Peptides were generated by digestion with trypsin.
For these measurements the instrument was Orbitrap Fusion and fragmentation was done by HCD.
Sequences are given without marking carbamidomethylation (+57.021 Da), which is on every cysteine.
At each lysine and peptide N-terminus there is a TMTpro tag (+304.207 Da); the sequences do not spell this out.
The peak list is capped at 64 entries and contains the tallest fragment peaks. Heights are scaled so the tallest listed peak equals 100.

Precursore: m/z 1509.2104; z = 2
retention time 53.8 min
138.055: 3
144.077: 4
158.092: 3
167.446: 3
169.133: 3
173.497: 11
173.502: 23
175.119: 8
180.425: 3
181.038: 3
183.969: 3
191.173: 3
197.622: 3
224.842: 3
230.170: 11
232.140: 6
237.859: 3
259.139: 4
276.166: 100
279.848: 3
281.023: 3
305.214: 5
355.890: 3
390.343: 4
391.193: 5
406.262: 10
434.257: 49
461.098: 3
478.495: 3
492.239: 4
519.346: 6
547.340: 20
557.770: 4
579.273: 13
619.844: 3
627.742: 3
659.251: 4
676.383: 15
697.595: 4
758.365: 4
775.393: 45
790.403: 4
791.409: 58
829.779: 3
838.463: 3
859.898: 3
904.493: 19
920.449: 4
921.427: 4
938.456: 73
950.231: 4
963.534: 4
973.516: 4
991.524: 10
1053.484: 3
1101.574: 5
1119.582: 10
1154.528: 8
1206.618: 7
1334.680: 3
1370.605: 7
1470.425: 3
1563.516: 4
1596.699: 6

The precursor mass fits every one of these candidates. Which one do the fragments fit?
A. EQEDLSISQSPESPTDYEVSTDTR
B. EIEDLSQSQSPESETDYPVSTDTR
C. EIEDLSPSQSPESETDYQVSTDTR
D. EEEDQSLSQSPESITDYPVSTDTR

B, sequence EIEDLSQSQSPESETDYPVSTDTR. Matched b and y fragment ions: 11 for A, 20 for B, 11 for C and 10 for D.

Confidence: 0.99
Annotated peaks:
158.092	y1-NH3
175.119	y1
259.139	y2-NH3
276.166	y2
305.214	intact tag
391.193	y3
406.262	a1
434.257	b1
492.239	y4
519.346	a2
547.340	b2
579.273	y5
659.251	internal-PESETD
676.383	b3
758.365	y7-NH3
775.393	y7
791.409	b4
904.493	b5
920.449	y8-H2O
921.427	y8-NH3
938.456	y8
963.534	a6
973.516	b6-H2O
991.524	b6
1053.484	y9
1101.574	b7-H2O
1119.582	b7
1154.528	y10
1206.618	b8
1334.680	b9
1370.605	y12
1596.699	y14